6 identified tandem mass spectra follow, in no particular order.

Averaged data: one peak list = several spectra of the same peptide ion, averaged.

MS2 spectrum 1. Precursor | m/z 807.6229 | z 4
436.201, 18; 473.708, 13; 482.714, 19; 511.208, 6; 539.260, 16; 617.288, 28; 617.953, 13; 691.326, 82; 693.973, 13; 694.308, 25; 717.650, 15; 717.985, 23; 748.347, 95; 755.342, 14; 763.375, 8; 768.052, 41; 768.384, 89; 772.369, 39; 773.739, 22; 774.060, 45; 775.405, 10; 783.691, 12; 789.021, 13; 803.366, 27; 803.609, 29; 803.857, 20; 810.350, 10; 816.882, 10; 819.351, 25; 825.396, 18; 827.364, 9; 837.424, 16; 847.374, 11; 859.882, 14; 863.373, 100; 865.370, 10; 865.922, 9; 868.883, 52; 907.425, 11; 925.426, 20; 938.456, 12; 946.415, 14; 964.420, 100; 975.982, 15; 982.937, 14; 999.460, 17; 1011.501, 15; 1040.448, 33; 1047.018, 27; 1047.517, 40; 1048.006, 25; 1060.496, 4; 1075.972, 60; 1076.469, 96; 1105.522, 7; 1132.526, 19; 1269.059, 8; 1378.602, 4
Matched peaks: 691.33 -> y7; 748.35 -> y8 +G; 863.37 -> y9 +D; 964.42 -> y10 +T; 482.71 -> y10^2; 539.26 -> y11^2 +L; 1378.60 -> y14 +DDA; 819.35 -> b16^2; 868.88 -> b17^2 +V; 925.43 -> b18^2 +I; 617.29 -> b18^3; 982.94 -> b19^2 +D; 1040.45 -> b20^2 +D; 693.97 -> b20^3; 1075.97 -> b21^2 +A; 717.65 -> b21^3; 755.34 -> b22^3 +L; 789.02 -> b23^3 +T; 827.36 -> b24^3 +D; 1269.06 -> b25^2 +G; 946.42 -> y10-18; 473.71 -> y10-18^2; 810.35 -> b16-18^2; 859.88 -> b17-18^2; 803.37 -> p-17^4; 1076.47 -> p^3; 694.31 -> b20^3+i; 717.99 -> b21^3+i; 803.61 -> p-17^4+i; 803.86 -> p-17^4+2i
Best match: GPAHPAMPGYHFGDTTVIDDALTDGPSASSSR (0.90)
Chemical formula: C138H207N39O49S | Calculated mass: 3226.4626 Da | Backbone bonds with an ion: 10 of 31

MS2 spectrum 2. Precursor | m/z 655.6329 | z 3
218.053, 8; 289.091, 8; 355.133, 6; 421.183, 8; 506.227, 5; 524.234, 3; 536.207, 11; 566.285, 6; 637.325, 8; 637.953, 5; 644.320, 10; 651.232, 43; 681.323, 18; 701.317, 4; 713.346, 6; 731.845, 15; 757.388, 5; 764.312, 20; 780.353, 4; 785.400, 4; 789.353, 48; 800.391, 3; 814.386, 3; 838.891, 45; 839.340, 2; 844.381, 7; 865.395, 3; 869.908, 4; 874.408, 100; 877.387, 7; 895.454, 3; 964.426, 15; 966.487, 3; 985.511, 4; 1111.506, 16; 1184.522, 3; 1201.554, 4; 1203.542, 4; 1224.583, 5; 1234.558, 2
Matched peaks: 421.18 -> y3 +MDR; 536.21 -> y4 +D; 651.23 -> y5 +D; 764.31 -> y6 +I; 877.39 -> y7 +L; 964.43 -> y8 +S; 1111.51 -> y9 +F; 1224.58 -> y10 +L; 681.32 -> y11^2 +H; 731.85 -> y12^2 +T; 789.35 -> y13^2 +N(+0.98); 838.89 -> y14^2 +V; 874.41 -> y15^2 +A; 218.05 -> b2 +GC(+57.02); 289.09 -> b3 +A; 1201.55 -> b11; 780.35 -> y13-18^2; 865.40 -> y15-18^2; 1184.52 -> b11-17
Best match: GC(+57.02)AVN(+0.98)THLFSLIDDMDR (0.99)
Chemical formula: C82H129N23O29S2 | Calculated mass: 1963.8768 Da | Backbone bonds with an ion: 13 of 16

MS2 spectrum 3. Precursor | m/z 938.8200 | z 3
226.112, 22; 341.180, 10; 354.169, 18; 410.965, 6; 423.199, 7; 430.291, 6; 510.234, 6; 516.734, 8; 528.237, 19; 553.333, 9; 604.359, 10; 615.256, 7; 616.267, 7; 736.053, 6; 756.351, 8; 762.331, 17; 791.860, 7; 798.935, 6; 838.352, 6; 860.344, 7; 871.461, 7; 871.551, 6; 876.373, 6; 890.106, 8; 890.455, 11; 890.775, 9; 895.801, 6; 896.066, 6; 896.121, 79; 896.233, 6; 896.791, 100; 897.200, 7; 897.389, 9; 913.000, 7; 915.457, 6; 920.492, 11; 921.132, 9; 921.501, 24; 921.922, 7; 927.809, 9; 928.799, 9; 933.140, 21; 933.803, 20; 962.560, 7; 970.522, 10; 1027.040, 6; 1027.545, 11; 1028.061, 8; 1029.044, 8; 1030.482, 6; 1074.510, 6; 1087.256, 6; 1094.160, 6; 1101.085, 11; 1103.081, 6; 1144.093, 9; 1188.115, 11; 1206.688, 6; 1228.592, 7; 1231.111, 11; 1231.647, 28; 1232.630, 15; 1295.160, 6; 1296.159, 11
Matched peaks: 430.29 -> y4; 871.55 -> y9; 553.33 -> y11^2 +PH; 1206.69 -> y12 +T; 798.94 -> y16^2; 920.49 -> y19^2 +VSG; 1027.04 -> y21^2 +NV; 1144.09 -> y23^2 +SF; 1231.11 -> y25^2 +SS; 1295.16 -> y26^2 +Q; 896.12 -> y27^3 +P; 226.11 -> b3 +GAP; 354.17 -> b4 +Q; 528.24 -> b6 +SS; 615.26 -> b7 +S; 762.33 -> b8 +F; 876.37 -> b9 +N; 1074.51 -> b11 +VV; 1228.59 -> b26^2; 423.20 -> b5-18; 510.23 -> b6-18; 933.14 -> p-17^3; 1027.55 -> y21^2+i; 1028.06 -> y21^2+2i
Best match: GAPQSSSFNVVSGTSMATPHITGVAALVK (0.99)
Chemical formula: C122H200N34O40S | Calculated mass: 2813.4382 Da | Backbone bonds with an ion: 15 of 28

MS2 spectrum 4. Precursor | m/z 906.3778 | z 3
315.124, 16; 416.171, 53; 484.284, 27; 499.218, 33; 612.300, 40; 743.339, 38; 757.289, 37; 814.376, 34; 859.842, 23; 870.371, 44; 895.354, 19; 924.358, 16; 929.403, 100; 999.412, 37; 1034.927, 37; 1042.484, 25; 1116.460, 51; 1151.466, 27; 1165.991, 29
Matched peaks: 499.22 -> y5; 612.30 -> y6 +L; 743.34 -> y7 +M; 814.38 -> y8 +A; 929.40 -> y9 +D; 1042.48 -> y10 +I; 859.84 -> y16^2; 924.36 -> y17^2 +E; 1151.47 -> y21^2; 315.12 -> b3 +GEQ; 416.17 -> b4 +T; 757.29 -> b7 +PDE; 870.37 -> b8 +L; 999.41 -> b9 +E
Best match: GEQTPDELEMEDGDEIDAMLHQTGG (0.90)
Chemical formula: C109H169N29O48S2 | Calculated mass: 2716.1116 Da | Backbone bonds with an ion: 11 of 24

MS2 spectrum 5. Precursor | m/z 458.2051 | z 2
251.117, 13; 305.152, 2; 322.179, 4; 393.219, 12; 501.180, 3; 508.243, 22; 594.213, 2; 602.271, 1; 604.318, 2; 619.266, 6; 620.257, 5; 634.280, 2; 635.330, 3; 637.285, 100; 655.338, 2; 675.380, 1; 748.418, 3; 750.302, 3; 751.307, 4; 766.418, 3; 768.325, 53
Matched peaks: 322.18 -> y2 +FR; 393.22 -> y3 +A; 508.24 -> y4 +D; 637.29 -> y5 +E; 768.33 -> y6 +M; 594.21 -> b5; 305.15 -> y2-17; 620.26 -> y5-17; 251.12 -> a2
Best match: FMEDAFR (0.99)
Chemical formula: C41H58N10O12S | Calculated mass: 914.3956 Da | Backbone bonds with an ion: 5 of 6

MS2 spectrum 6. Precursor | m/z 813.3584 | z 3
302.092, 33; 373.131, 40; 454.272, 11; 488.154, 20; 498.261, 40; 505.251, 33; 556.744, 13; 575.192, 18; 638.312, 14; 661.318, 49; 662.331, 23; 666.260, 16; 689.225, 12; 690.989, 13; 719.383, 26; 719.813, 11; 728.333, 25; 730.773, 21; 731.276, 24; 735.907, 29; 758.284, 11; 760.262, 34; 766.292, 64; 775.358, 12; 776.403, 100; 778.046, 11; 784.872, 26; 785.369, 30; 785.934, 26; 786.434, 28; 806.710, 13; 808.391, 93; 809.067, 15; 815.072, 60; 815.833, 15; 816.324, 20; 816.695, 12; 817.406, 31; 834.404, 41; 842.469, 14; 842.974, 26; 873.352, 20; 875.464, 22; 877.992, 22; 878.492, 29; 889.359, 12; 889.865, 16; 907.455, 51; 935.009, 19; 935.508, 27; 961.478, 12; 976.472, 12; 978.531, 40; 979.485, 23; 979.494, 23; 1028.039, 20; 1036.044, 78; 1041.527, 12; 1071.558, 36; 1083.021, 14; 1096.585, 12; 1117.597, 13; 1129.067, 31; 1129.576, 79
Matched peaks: 498.26 -> y5; 661.32 -> y6 +Y; 808.39 -> y7 +F; 907.46 -> y8 +V; 638.31 -> y12^2; 666.26 -> b12^2; 730.77 -> b13^2 +E; 766.29 -> b14^2 +A; 815.83 -> b15^2 +V; 889.36 -> b16^2 +F; 662.33 -> y6+i; 731.28 -> b13^2+i; 816.32 -> b15^2+i; 889.87 -> b16^2+i
Best match: EDDN(+0.98)HVYMTGPAEAVFYGSVVH (0.90)
Chemical formula: C108H152N26O37S | Calculated mass: 2437.0532 Da | Backbone bonds with an ion: 7 of 21

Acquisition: The sample was prepared from Zea mays. Ions fragmented via CID.